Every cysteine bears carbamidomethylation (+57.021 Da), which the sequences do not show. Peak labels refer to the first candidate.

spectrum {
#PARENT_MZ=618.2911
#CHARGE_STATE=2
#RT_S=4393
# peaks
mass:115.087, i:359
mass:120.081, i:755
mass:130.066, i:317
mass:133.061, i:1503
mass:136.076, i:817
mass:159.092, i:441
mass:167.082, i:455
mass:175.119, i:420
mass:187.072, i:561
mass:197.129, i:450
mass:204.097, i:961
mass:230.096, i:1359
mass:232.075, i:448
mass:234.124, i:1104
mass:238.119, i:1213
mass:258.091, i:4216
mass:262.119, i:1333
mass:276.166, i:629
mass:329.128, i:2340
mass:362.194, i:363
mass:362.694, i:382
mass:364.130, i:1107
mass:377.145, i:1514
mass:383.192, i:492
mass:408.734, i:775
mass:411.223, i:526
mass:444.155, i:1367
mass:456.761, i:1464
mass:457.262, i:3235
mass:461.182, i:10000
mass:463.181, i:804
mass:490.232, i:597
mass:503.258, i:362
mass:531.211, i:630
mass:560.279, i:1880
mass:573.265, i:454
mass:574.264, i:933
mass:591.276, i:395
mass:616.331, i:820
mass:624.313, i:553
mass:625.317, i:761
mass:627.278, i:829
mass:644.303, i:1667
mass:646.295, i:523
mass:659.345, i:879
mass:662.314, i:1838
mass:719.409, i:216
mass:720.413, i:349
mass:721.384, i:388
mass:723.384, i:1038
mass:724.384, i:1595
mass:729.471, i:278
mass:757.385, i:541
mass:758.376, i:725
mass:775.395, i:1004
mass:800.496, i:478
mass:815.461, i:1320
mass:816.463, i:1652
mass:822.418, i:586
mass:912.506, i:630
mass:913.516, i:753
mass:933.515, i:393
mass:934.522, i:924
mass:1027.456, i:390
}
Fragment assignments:
* 133.061 = y1 +N
* 204.097 = y2 +A
* 364.130 = y3 +C
* 461.182 = y4 +P
* 574.264 = y5 +I
* 262.119 = b2 +NF
* 377.145 = b3 +D
* 490.232 = b4 +L
* 591.276 = b5 +T
* 662.314 = b6 +A
* 775.395 = b7 +I
* 187.072 = y2-NH3
* 444.155 = y4-NH3
* 573.265 = b5-H2O
* 644.303 = b6-H2O
* 757.385 = b7-H2O
* 758.376 = b7-NH3
* 234.124 = a2
* 230.096 = int. PC-CO
* 232.075 = int. CA
* 258.091 = int. PC
* 329.128 = int. PCA
* 120.081 = immonium F
Top hit: NFDLTAIPCAN
Posterior probability: 99%
Modified residues: only the fixed ones; Molecular formula: C53H82N14O18S; Precursor error: +2.0 ppm; Matched intensity: 54%; Bond coverage: 9 of 10; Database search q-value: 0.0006; Species: Rattus norvegicus; Precursor neutral mass: 1234.568 Da; Peptide ends: one end was not made by the enzyme

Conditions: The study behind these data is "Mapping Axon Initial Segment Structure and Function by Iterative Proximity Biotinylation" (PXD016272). The sample was taken from Rattus norvegicus. Recorded for this sample: strain: Sprague-Dawley; material: primary hippocampal neurons; extract: streptavidin pull-down of biotinylated proteins. The proteins had been digested by trypsin. Fragmentation = HCD.